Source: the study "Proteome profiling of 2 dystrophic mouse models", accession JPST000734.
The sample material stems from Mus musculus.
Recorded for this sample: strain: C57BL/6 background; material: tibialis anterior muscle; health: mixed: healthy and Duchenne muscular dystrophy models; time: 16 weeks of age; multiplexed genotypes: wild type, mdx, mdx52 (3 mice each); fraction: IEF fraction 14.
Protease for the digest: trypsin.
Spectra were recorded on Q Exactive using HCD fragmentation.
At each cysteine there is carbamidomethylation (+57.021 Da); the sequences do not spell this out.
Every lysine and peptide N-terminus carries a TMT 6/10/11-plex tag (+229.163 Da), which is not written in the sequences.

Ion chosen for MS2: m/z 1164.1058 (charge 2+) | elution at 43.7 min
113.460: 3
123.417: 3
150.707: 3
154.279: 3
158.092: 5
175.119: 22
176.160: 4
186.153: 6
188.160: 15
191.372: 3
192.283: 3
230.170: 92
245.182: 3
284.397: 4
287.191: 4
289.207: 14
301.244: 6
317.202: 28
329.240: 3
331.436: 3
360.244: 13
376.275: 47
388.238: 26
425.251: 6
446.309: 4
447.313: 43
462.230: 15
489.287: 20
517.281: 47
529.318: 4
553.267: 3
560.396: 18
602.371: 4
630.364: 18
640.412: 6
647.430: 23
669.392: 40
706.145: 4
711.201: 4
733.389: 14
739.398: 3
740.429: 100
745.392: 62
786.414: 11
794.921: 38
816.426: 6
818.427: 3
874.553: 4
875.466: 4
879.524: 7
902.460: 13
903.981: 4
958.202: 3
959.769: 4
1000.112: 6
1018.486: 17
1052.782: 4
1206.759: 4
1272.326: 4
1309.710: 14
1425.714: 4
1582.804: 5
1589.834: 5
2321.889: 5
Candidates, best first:
- SAELDASDSSSSSNLSLAK (99%)
Modifications: only the fixed ones; Calculated monoisotopic mass: 2326.1906 Da; Precursor mass error: +2.8 ppm; Protein: MAP/microtubule affinity-regulating kinase 3 (Mark3, Q03141); Position in protein: 368-386; Species: Mus musculus; Order not shown by the fragments: S7-D8, N14-L15
Assigned peaks: whole tag at 230.170, a1 at 289.207, b1 at 317.202, a2 at 360.244, y1 at 376.275, b2 at 388.238, y2 at 447.313, a3 at 489.287, b3 at 517.281, y3 at 560.396, a4 at 602.371, b4 at 630.364, y4 at 647.430, b5 at 745.392, b6 at 816.426, y6 at 874.553, b8 at 1018.486, y11 at 1309.710, y14 at 1582.804